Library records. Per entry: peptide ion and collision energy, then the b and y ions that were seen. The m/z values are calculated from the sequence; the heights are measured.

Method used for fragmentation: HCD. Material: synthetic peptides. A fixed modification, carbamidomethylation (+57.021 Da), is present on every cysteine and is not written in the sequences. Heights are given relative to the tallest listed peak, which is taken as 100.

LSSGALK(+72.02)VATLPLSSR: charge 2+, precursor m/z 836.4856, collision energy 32
1) 175.119	42 y1
2) 201.123	15 b2
3) 262.151	10 y2
4) 288.155	1 b3
5) 345.177	2 b4
6) 349.183	7 y3
7) 416.214	30 b5
8) 450.263	1 b9^2
9) 462.267	2 y4
10) 529.298	20 b6
11) 559.320	73 y5
12) 628.882	1 y11^2
13) 662.398	1 b13^2
14) 672.404	26 y6
15) 729.414	8 b7
16) 773.452	21 y7
17) 844.489	100 y8
18) 943.557	88 y9
19) 1143.673	44 y10
20) 1256.757	22 y11
21) 1327.794	3 y12
22) 1384.816	3 y13
23) 1471.848	2 y14
24) 1558.880	1 y15

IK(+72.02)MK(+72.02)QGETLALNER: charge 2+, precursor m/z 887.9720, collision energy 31
1) 175.119	98 y1
2) 304.162	13 y2
3) 314.207	100 b2
4) 418.204	16 y3
5) 445.248	14 b3
6) 473.254	1 y8^2
7) 531.289	25 y4
8) 587.313	2 b9^2
9) 622.831	10 b10^2
10) 645.364	13 b4
11) 715.410	15 y6
12) 800.916	8 b13^2
13) 816.457	26 y7
14) 830.444	10 b6
15) 945.500	24 y8
16) 959.487	3 b7
17) 1002.521	62 y9
18) 1130.580	41 y10
19) 1244.656	5 b10
20) 1330.696	23 y11
21) 1461.737	43 y12

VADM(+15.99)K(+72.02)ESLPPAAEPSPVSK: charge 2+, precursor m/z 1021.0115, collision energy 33
1) 147.113	4 y1
2) 286.140	3 b3
3) 430.266	5 y4
4) 433.175	4 b4
5) 614.351	17 y6
6) 743.393	4 y7
7) 762.334	100 b6
8) 982.520	6 y10
9) 1079.573	65 y11
10) 1279.689	6 y13
11) 1408.732	4 y14